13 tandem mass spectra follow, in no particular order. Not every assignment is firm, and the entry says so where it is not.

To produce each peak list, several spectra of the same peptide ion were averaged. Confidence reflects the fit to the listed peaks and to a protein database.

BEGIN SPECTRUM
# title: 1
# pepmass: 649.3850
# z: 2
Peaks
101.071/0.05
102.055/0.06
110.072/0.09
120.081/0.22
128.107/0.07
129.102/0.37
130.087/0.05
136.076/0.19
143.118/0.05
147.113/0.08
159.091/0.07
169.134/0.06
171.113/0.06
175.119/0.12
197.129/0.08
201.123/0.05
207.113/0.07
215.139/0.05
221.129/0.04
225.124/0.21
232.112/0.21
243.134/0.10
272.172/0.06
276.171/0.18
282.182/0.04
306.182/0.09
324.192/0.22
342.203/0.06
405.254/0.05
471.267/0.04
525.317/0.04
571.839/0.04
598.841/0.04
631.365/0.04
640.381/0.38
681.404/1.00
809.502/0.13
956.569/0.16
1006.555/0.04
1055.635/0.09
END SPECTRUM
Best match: [+42.0106]-LSVFKPIAQPR
Probability correct: 99%
Monoisotopic mass: 1296.7554 Da
Marked peaks: Q immonium = 101.071, F immonium = 120.081, a(1) = 128.107, y(1) = 175.119, a(2) = 215.139, b(2)-H2O = 225.124, b(2) = 243.134, y(2) = 272.172, int FK = 276.171, int PIA = 282.182, b(3)-H2O = 324.192, b(3) = 342.203, y(7) 2+ = 405.254, y(4) = 471.267, y(10) 2+ = 571.839, parent-H2O 2+ = 640.381, y(6) = 681.404, y(7) = 809.502, y(8) = 956.569, y(9) = 1055.635

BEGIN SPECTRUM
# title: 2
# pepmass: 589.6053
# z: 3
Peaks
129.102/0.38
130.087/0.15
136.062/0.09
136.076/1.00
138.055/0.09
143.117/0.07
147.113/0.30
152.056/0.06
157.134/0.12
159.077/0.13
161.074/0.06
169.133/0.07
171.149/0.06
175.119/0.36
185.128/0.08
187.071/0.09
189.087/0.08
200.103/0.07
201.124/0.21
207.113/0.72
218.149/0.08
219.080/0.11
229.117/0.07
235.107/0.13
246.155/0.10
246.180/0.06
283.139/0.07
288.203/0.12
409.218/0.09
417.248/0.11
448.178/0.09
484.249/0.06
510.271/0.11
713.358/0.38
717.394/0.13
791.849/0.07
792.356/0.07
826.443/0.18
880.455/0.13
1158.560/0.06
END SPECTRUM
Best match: [+71.0371]-AYSTDSNMLGATHEAK
Probability correct: 90%
Monoisotopic mass: 1765.7941 Da
Marked peaks: y(1)-H2O = 129.102, y(1)-NH3 = 130.087, Y immonium = 136.076, y(1) = 147.113, y(2)-NH3 = 201.124, y(2) = 218.149, y(4) = 484.249, y(7) = 713.358, y(8) = 826.443, y(11) = 1158.560

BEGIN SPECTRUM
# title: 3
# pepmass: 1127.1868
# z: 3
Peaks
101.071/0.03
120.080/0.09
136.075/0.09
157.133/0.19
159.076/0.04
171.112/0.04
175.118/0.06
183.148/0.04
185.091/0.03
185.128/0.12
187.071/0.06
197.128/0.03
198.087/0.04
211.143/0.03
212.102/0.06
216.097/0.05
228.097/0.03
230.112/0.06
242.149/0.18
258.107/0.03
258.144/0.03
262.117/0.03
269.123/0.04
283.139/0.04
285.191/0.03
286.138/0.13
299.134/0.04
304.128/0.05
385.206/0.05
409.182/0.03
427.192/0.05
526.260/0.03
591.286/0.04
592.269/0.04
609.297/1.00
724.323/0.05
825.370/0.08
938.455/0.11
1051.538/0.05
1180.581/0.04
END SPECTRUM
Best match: [+226.0776]-GATGSAVGEVVFNTSM[+15.9949]TGYQEILTDPSYSR
Probability correct: 60%
Marked peaks: Q immonium = 101.071, F immonium = 120.080, Y immonium = 136.075, int TG = 159.076, int AV = 171.112, y(1) = 175.118, int PS = 185.091, int GE = 187.071, int NT-H2O = 198.087, int ATG-H2O = 212.102, int NT = 216.097, int ATG = 230.112, int QE = 258.107, int SAV = 258.144, int FN = 262.117, int VGE = 286.138, int VGEV = 385.206, y(5)-H2O = 591.286, y(5)-NH3 = 592.269, y(5) = 609.297, y(6) = 724.323, y(7) = 825.370, y(8) = 938.455, y(9) = 1051.538, y(10) = 1180.581

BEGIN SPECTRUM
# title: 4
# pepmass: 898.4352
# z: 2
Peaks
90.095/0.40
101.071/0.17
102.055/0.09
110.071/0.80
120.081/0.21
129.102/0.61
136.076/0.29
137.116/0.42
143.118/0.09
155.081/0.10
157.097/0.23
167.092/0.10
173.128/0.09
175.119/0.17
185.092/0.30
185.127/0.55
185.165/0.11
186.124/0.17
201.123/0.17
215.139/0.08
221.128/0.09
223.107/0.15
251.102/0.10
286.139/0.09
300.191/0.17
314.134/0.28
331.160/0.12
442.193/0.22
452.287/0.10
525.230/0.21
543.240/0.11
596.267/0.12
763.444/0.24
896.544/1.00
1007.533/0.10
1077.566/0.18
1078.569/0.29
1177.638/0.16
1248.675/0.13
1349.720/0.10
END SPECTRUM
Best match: SGEQM[+15.9949]AVAQDSVAAHLR[+10.0083]
Probability correct: 60%
Marked peaks: Q immonium = 101.071, E immonium = 102.055, H immonium = 110.071, y(1) = 185.127, y(7) = 763.444, y(10) = 1077.566

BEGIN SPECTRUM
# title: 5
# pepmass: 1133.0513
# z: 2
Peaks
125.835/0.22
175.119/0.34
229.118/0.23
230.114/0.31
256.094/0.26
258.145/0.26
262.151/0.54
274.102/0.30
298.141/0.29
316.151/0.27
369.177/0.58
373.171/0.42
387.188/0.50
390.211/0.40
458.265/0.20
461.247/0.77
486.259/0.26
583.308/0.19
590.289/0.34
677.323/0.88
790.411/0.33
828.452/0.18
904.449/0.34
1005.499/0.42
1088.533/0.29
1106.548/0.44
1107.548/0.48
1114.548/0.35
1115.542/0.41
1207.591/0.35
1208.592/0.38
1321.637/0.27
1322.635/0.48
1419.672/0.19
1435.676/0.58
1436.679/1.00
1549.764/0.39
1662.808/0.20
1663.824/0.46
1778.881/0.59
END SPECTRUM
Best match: LDSAVT[+15.9949]NLNNTTTNLSEAQSR
Probability correct: 99%
Monoisotopic mass: 2264.0880 Da
Marked peaks: y(1) = 175.119, b(2) = 229.118, int DSA-H2O = 256.094, int SAV = 258.145, y(2) = 262.151, int DSA = 274.102, b(3)-H2O = 298.141, b(3) = 316.151, b(4)-H2O = 369.177, int DSAV = 373.171, b(4) = 387.188, y(3) = 390.211, a(5) = 458.265, y(4) = 461.247, b(5) = 486.259, y(5) = 590.289, y(6) = 677.323, y(7) = 790.411, y(8) = 904.449, y(9) = 1005.499, y(10)-H2O = 1088.533, y(10) = 1106.548, y(10) isotope = 1107.548, y(11) = 1207.591, y(11) isotope = 1208.592, y(12) = 1321.637, y(13) = 1435.676, y(13) isotope = 1436.679, y(15) = 1662.808

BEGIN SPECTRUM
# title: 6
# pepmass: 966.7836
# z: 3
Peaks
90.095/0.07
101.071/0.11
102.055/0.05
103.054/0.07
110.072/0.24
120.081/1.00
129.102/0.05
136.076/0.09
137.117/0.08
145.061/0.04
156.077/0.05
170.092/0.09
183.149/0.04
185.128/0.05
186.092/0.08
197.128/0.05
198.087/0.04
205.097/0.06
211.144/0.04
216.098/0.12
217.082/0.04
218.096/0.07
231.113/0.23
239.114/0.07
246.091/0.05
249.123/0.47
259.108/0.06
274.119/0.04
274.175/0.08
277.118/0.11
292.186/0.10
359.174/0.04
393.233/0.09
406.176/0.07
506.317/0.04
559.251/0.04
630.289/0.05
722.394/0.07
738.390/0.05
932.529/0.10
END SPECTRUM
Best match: EFFGSSQLSQFM[+57.0215]DQNNPLSEITH[+57.0215]K
Probability correct: 30%
Other possibilities: EFFGSSQLSQFM[+57.0215]DQNNPLSE[+57.0215]ITHK, probability 10%; EFFGSSQLSQFM[+57.0215]D[+57.0215]QNNPLSEITHK, probability 5%
Too few site-determining ions to place the modification firmly.
Marked peaks, assuming the first: Q immonium = 101.071, a(1) = 102.055, H immonium = 110.072, F immonium = 120.081, y(1)-H2O = 129.102, int GS = 145.061, int PL-CO = 183.149, int SQ-H2O = 198.087, int FG = 205.097, int PL = 211.144, int SQ = 216.098, int SE = 217.082, a(2) = 249.123, b(2)-H2O = 259.108, b(2) = 277.118, b(3)-H2O = 406.176

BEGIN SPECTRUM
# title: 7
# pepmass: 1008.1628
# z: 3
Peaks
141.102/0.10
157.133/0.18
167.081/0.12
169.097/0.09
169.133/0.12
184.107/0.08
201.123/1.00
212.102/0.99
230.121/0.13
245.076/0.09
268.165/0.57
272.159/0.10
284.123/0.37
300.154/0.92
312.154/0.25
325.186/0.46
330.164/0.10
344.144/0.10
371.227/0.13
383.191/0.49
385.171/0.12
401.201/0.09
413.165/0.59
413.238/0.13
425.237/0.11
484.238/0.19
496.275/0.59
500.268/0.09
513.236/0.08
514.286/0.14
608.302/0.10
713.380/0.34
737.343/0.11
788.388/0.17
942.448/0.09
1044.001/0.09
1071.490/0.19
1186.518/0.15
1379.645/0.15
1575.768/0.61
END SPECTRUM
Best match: DIALTIPNLPADEVPVGK[+0.9840]DENDN[+0.9840]VEVSR[+0.9840]
Probability correct: 20%
Other possibilities: DIALTIPNLPADEVPVGK[+0.9840]DEN[+0.9840]DNVEVSR[+0.9840], probability 20%; DIALTIPN[+0.9840]LPADEVPVGK[+0.9840]DENDNVEVSR[+0.9840], probability 15%
Too few site-determining ions to place the modification firmly.
Marked peaks, assuming the first: a(2) = 201.123, a(3) = 272.159, int PAD = 284.123, b(3) = 300.154, int IPN = 325.186, int DEV = 344.144, int VGK[+0.9840]D = 401.201, int PADE = 413.165, b(4) = 413.238, int EVPV = 425.237, b(5)-H2O = 496.275, b(5) = 514.286, int PNLPAD = 608.302

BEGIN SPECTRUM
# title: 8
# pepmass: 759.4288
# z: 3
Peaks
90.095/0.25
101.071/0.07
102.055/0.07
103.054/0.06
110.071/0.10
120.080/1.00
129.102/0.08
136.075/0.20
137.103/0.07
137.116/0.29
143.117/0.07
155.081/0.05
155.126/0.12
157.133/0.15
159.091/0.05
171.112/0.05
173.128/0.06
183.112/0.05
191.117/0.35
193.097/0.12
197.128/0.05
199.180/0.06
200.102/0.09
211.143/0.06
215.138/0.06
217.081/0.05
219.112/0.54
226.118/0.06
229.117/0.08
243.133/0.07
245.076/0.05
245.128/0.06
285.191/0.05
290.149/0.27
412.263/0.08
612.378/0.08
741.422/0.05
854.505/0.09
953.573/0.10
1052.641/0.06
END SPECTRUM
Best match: FAALAGAIDEEK[+8.0142]VVLESLGSIK[+8.0142]
Probability correct: 90%
Monoisotopic mass: 2275.2646 Da
Marked peaks: E immonium = 102.055, F immonium = 120.080, y(1)-H2O = 137.116, int LG-CO = 143.117, y(1) = 155.126, int LG = 171.112, a(2) = 191.117, int AGA = 200.102, int LE-CO = 215.138, int ES = 217.081, b(2) = 219.112, int ID = 229.117, int LE = 243.133, int DE = 245.076, b(3) = 290.149, y(4) = 412.263, y(6) = 612.378, y(7) = 741.422, y(8) = 854.505, y(9) = 953.573, y(10) = 1052.641

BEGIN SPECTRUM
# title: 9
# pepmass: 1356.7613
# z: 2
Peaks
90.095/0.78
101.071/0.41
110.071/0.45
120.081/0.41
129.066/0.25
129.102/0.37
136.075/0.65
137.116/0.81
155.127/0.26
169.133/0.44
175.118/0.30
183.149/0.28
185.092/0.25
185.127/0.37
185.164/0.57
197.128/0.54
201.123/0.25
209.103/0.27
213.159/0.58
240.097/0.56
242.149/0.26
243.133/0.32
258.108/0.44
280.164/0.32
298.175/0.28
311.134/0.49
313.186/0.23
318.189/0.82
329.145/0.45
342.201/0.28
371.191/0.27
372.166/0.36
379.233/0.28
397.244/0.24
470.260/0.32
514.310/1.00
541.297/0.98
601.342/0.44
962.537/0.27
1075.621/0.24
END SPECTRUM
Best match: VIEQAIK[+8.0142]DGIPLSVIEAAQQSPVYK[+8.0142]
Probability correct: 90%
Monoisotopic mass: 2711.5080 Da
Marked peaks: Q immonium = 101.071, Y immonium = 136.075, y(1)-H2O = 137.116, y(1) = 155.127, a(2) = 185.164, b(2) = 213.159, int PLS-H2O = 280.164, int PLS = 298.175, int EQA-H2O = 311.134, int QAI = 313.186, y(2) = 318.189, int EQA = 329.145, b(3) = 342.201, int IEQ = 371.191, int PLSV = 397.244, b(4) = 470.260, y(4) = 514.310, b(5) = 541.297, y(5) = 601.342, b(9) = 962.537, b(10) = 1075.621

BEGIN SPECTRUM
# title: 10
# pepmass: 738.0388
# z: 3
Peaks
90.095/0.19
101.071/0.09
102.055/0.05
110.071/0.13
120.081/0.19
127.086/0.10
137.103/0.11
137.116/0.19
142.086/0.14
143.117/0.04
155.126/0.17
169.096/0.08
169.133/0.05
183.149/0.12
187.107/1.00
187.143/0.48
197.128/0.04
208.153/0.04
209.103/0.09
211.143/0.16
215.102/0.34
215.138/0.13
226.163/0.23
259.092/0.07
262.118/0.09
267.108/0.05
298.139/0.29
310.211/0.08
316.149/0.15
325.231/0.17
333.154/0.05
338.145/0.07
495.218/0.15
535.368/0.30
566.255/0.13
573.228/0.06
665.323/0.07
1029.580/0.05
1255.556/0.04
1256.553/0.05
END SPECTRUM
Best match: DVTIEEFN[+0.9840]AVAHELDPIVAK[+0.9840]
Probability correct: 60%
Marked peaks: E immonium = 102.055, y(2) 2+ = 110.071, F immonium = 120.081, a(2) = 187.107, b(2) = 215.102, b(3)-H2O = 298.139, int PIV = 310.211, b(3) = 316.149, int AHE = 338.145, int HELD = 495.218

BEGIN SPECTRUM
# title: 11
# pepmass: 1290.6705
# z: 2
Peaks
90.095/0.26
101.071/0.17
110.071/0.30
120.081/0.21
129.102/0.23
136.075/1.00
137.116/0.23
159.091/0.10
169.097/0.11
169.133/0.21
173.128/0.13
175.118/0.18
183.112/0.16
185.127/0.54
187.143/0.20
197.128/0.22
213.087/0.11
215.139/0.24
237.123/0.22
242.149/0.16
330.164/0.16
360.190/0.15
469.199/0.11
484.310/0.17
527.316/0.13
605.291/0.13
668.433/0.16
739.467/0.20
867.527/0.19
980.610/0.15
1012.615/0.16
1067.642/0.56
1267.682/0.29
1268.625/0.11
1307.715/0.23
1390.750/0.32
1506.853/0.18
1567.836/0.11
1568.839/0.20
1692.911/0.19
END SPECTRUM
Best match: LTYTGSLGEVM[+57.0215]QESIQAALTVVR[+57.0215]
Probability correct: 50%
Other possibilities: TLQSDAGQLVGGHYEVSGHSIRLR, probability 15%; LTYTGSLGEVMQE[+57.0215]SIQAALTVVR[+57.0215], probability 10%
Marked peaks, assuming the first: Q immonium = 101.071, Y immonium = 136.075, a(2) = 187.143, b(2)-H2O = 197.128, b(2) = 215.139, int ESI = 330.164, b(3)-H2O = 360.190, b(6)-H2O = 605.291

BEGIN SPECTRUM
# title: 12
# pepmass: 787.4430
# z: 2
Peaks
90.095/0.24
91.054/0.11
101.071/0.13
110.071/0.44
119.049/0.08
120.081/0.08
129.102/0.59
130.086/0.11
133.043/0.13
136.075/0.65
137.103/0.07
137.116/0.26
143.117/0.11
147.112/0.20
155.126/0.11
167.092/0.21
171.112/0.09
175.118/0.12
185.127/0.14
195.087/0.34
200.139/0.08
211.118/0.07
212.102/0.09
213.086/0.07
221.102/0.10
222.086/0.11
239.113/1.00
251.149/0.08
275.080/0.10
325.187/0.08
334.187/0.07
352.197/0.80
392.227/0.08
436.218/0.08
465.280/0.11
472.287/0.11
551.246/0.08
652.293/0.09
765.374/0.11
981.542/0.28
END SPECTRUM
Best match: THLLQPGGLNTTSVK[+8.0142]
Probability correct: 90%
Monoisotopic mass: 1572.8715 Da
Marked peaks: Q immonium = 101.071, H immonium = 110.071, y(1)-H2O = 137.116, y(1) = 155.126, a(2) = 211.118, int PGG = 212.102, b(2)-H2O = 221.102, b(2) = 239.113, int PGGL = 325.187, b(3)-H2O = 334.187, b(3) = 352.197, b(4) = 465.280, y(10) = 981.542

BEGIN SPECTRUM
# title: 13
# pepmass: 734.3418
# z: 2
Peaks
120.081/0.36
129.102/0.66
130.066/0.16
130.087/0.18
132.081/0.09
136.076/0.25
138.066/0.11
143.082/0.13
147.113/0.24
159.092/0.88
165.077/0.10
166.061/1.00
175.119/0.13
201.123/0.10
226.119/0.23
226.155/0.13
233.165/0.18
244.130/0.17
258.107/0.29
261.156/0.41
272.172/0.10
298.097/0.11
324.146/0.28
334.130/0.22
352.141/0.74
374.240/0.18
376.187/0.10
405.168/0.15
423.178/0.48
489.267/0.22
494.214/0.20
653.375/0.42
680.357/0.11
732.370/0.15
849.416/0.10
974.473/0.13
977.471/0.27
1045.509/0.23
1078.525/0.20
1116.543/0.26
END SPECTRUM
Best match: [+27.9949]-HWAANQGWDLNK
Probability correct: 99%
Monoisotopic mass: 1466.6691 Da
Marked peaks: y(1)-H2O = 129.102, y(1)-NH3 = 130.087, a(1) = 138.066, int AA = 143.082, y(1) = 147.113, W immonium = 159.092, b(1) = 166.061, y(2)-NH3 = 244.130, y(2) = 261.156, a(2) = 324.146, b(2)-H2O = 334.130, b(2) = 352.141, y(3) = 374.240, b(3)-H2O = 405.168, b(3) = 423.178, y(4) = 489.267, b(4) = 494.214, y(6) = 732.370, y(8) = 974.473, y(9) = 1045.509, y(10) = 1116.543

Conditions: Biological source: Escherichia coli. The data were collected using HCD fragmentation.